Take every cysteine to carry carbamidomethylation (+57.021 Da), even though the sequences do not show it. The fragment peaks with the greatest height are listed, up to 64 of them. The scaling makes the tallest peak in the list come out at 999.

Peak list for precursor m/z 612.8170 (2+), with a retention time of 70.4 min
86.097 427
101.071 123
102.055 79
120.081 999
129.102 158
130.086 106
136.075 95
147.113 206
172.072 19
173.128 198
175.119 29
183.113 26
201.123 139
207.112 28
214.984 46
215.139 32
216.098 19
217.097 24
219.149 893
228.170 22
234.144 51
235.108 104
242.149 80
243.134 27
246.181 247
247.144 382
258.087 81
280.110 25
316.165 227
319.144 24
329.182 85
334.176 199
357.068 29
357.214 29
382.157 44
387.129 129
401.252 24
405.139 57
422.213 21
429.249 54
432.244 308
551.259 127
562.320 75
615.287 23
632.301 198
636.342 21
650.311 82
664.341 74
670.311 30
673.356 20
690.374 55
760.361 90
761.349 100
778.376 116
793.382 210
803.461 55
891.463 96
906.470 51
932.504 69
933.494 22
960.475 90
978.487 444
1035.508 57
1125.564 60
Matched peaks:
y1	147.113
y2	246.181
y4	432.244
y5	650.311
y6	778.376
y7	891.463
y8	978.487
y9	1125.564
b2	247.144
b3	334.176
b6	793.382
y1-H2O	129.102
y1-NH3	130.086
y2-H2O	228.170
y3-H2O	357.214
y5-H2O	632.301
y6-H2O	760.361
y6-NH3	761.349
y8-H2O	960.475
b3-H2O	316.165
b4-H2O	429.249
a2	219.149
internal SL-CO	173.128
internal SL-H2O	183.113
internal SL	201.123
internal FS-CO	207.112
internal FS-H2O	217.097
internal FS	235.108
internal LQ	242.149
internal SLQ	329.182
internal W(diox)GE-H2O	387.129
internal W(diox)GE	405.139
immonium L/I	86.097
immonium Q	101.071
immonium E	102.055
immonium F	120.081
Leading candidate: VFSLQW(diox)GEVK (prob. 90%)
Modified residues: dioxidation on W6
Precursor error: +0.7 ppm
Backbone bonds with an ion: 8 of 9
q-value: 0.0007
Source protein: Complement factor I (CFI, P05156)
Position in protein: 481-490
Species: Homo sapiens
Observed mass: 1223.619 Da
Order not fixed by the main ion series: G7-E8

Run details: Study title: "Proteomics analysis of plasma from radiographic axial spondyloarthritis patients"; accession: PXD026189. Sample species: Homo sapiens. Conditions of this sample: material: depleted plasma; treatment: adalimumab; clinical group: axial spondyloarthritis, non-responder. Proteins were digested with trypsin. The peptides were measured on Q Exactive HF.